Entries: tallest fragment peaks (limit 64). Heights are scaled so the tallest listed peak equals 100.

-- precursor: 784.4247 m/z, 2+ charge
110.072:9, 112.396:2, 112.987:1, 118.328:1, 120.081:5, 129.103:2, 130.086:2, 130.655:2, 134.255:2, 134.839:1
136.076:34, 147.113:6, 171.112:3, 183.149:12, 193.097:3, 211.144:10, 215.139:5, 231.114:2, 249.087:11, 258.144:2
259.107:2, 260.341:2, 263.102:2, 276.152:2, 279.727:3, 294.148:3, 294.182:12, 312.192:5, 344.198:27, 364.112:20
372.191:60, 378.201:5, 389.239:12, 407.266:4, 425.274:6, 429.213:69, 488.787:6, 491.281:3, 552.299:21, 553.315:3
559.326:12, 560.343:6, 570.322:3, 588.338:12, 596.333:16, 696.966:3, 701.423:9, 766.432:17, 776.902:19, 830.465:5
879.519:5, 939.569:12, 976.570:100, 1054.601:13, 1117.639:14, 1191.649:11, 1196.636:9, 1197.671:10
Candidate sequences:
1. [Gln->pyro-Glu]-QFIGYPITLYLEK (0.50)
2. [Gln->pyro-Glu]-QFLGYPITLYLEK (0.50)
I/L variants: identical fragment masses.
Neutral mass: 1566.835 Da
Interpreted peaks for the leading candidate:
120.081 F immonium
129.103 y1-H2O
130.086 y1-NH3
136.076 Y immonium
147.113 y1
171.112 IG internal
183.149 PI-CO internal
211.144 PI internal
215.139 IT internal
231.114 a2
258.144 y2-H2O
259.107 b2
276.152 y2
294.182 PIT-H2O internal
312.192 PIT internal
344.198 a3
372.191 b3
378.201 TLY internal
389.239 y3
425.274 PITL internal
429.213 b4
488.787 y8^2
552.299 y4
570.322 y9^2
588.338 PITLY internal
701.423 PITLYL internal
766.432 y6
879.519 y7
976.570 y8
1196.636 y10

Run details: The sample under study is from Homo sapiens. Recorded for this sample: run type: fraction series; strain: Hep3B; material: cells; health: hepatocellular carcinoma; method: Q Exactive, data-dependent LC-MS/MS; fraction: fraction 17. Method used for fragmentation: HCD.